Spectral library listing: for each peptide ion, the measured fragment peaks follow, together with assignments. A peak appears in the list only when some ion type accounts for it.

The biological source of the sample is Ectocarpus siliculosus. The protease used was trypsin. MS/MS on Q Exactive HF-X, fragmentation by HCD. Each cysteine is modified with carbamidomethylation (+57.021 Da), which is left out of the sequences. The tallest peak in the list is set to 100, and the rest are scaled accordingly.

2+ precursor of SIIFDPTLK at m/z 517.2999
{84.081, 19} "imm. K-NH3";{86.097, 69} "imm. L/I";{120.081, 18} "imm. F";{129.102, 8} "y1-H2O";{173.129, 100} "a2";{201.123, 33} "b2";{260.197, 5} "y2";{458.297, 37} "y4";{573.325, 10} "y5";{720.393, 18} "y6"
{833.476, 22} "y7"
Estimated confidence: high

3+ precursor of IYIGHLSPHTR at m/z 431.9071
{110.072, 37} "imm. H";{112.088, 7} "imm. R-NH3";{136.076, 100} "imm. Y";{143.118, 10} "int. IG-CO";{158.093, 11} "y1-NH3";{167.093, 13} "int. GH-CO";{171.114, 7} "int. IG";{175.120, 44} "y1";{195.088, 33} "int. GH";{223.156, 10} "int. HL-CO"
{249.160, 81} "a2";{251.150, 12} "int. HL";{276.170, 7} "y2";{277.155, 19} "b2";{308.172, 43} "int. IGH";{413.230, 6} "y3";{415.228, 7} "y7-H2O++";{424.231, 40} "y7++";{452.742, 41} "y8++";{471.237, 8} "int. YIGH"
{500.282, 7} "y9-H2O++";{509.284, 21} "y9++";{510.280, 42} "y4";{590.814, 21} "y10++";{597.311, 72} "y5";{710.395, 61} "y6";{904.477, 22} "y8"
Estimated confidence: high